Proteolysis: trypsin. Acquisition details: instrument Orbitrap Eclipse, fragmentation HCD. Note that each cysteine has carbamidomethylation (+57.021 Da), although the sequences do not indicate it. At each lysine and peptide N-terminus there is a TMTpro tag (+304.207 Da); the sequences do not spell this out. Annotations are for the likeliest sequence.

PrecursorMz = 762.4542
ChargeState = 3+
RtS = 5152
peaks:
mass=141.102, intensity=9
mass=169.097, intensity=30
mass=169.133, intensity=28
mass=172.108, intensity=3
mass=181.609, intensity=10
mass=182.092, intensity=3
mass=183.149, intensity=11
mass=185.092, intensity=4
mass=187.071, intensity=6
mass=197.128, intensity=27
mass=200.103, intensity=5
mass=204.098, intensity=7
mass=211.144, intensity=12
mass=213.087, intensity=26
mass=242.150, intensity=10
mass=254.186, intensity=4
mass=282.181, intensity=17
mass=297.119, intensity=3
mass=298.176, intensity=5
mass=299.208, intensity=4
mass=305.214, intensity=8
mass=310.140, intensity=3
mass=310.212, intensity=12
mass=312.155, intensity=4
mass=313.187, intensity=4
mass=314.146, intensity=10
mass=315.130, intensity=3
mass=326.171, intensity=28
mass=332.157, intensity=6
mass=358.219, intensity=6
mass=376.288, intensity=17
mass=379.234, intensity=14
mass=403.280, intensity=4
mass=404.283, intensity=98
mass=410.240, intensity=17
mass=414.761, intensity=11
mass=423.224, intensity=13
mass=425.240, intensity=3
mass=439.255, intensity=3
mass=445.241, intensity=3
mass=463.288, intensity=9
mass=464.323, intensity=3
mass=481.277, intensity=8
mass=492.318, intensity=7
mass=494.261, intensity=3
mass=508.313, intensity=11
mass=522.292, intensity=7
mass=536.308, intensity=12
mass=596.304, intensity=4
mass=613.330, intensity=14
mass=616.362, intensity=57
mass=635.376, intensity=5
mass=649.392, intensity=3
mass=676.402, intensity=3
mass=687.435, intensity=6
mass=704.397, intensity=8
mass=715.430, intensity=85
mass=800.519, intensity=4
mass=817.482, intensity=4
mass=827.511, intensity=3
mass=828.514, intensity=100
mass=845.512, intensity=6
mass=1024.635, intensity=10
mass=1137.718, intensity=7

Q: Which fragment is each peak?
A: 141.102 -> int PA-CO, 169.097 -> int PA, 169.133 -> int PV-CO, 172.108 -> int QA-CO, 183.149 -> int LP-CO, 185.092 -> int PD-CO, 187.071 -> y2-NH3, 197.128 -> int PV, 200.103 -> int QA, 204.098 -> y2, 211.144 -> int LP, 213.087 -> int PD, 242.150 -> int IQ, 282.181 -> int LPA, 305.214 -> tag ion, 310.212 -> int VLP, 312.155 -> int PDV, 313.187 -> int AIQ, 314.146 -> y3-H2O, 315.130 -> y3-NH3, 326.171 -> int LPD, 332.157 -> y3, 376.288 -> a1, 379.234 -> int PLPA, 404.283 -> b1, 410.240 -> int PAIQ, 423.224 -> int PDLP, 425.240 -> int PDVL, 439.255 -> int LPDL, 445.241 -> y4, 481.277 -> int PAIQA, 492.318 -> int PLPAI, 522.292 -> int PDVLP, 536.308 -> int PDLPL, 596.304 -> y6-NH3, 613.330 -> y6, 616.362 -> b3, 635.376 -> int PVLPDL, 687.435 -> a4, 715.430 -> b4, 800.519 -> a5, 828.514 -> b5, 1024.635 -> b7, 1137.718 -> b8

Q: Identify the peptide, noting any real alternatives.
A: VPDVLPVLPDLPLPAIQAN (very strong)

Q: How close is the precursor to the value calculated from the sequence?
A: Calculated m/z: 762.4528; error: +1.8 ppm.

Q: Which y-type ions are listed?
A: y2, y3, y4 and y6.